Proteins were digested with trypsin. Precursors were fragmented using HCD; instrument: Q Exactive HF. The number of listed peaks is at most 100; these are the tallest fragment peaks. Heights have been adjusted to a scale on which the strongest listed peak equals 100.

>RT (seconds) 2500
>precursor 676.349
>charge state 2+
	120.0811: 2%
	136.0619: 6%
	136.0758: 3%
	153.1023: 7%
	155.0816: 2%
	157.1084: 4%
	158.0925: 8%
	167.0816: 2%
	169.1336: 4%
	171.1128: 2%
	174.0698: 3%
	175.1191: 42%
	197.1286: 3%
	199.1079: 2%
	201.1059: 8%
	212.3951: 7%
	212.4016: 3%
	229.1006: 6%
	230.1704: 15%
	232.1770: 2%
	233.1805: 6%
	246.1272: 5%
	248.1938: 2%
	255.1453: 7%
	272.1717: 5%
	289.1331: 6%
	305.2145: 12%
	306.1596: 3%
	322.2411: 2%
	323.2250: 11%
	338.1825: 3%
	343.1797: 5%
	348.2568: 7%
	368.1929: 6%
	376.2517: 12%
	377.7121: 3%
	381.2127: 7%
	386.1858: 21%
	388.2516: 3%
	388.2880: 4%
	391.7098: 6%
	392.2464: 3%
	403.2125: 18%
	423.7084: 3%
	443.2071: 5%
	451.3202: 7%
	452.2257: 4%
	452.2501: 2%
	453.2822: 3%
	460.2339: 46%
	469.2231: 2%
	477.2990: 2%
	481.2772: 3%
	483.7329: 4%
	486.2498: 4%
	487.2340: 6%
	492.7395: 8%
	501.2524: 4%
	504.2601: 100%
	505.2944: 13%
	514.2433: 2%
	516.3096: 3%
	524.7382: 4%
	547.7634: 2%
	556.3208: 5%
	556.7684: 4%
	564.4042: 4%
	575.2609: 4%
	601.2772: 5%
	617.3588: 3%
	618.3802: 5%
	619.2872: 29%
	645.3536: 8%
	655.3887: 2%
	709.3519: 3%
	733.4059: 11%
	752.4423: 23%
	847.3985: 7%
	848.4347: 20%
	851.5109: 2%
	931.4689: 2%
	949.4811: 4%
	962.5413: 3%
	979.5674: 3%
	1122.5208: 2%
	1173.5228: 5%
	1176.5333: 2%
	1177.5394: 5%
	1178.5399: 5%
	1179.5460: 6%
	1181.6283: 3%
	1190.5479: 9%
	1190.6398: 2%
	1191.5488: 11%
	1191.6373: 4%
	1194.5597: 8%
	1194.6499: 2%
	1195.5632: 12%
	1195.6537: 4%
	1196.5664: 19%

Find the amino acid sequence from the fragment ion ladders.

Precursor at m/z 676.349 and 2+, hence neutral mass 1350.683 Da.

y series read C-terminus first; origin at water plus a proton (19.018):
y1 175.1191: +156.1013 = R
y2 306.1596: +131.0405 = M
y3 403.2125: +97.0529 = P
y4 504.2601: +101.0476 = T
y5 619.2872: +115.0271 = D
y7 847.3985: +228.1113 = a mass that would fit D + L/I, or E + V, or M + P
Last y ion to whole peptide (MH+): 504.29 = a mass that would fit A + E, after taking off the terminal +304.21

b series, read from the N-terminus, beginning at a proton (1.007):
b1 376.2517: +375.2444 = A with the terminal +304.21
b2 505.2944: +129.0427 = E
b3 618.3802: +113.0858 = L/I
b4 733.4059: +115.0257 = D
b5 848.4347: +115.0288 = D
b6 949.4811: +101.0464 = T
From the end of the b ladder to the whole peptide (MH+, less water): 384.20 = a gap of unknown composition

We match the spectrum to [TMTpro]-AELDDTPMR, calculated mass 1350.677 Da. Caveat: nothing in these steps tells L from I.

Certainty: high
Annotated peaks:
y4+	504.26
y1+	175.12
y5+	619.29
y3-NH3+	386.19
b5+	848.43
y3+	403.21
b2+	505.29
cleaved tag	305.21
b1+	376.25
b4+	733.41
y1-NH3+	158.09
internal-PM-CO	201.11
y7+	847.40
a1+	348.26
internal-PM	229.10
y2-NH3+	289.13
y4-NH3+	487.23
b3+	618.38
y5-H2O+	601.28
b6+	949.48
y4-H2O+	486.25
y1-H2O+	157.11
y2+	306.16
a2+	477.30
internal-TP	199.11
b6-H2O+	931.47
internal-TP-CO	171.11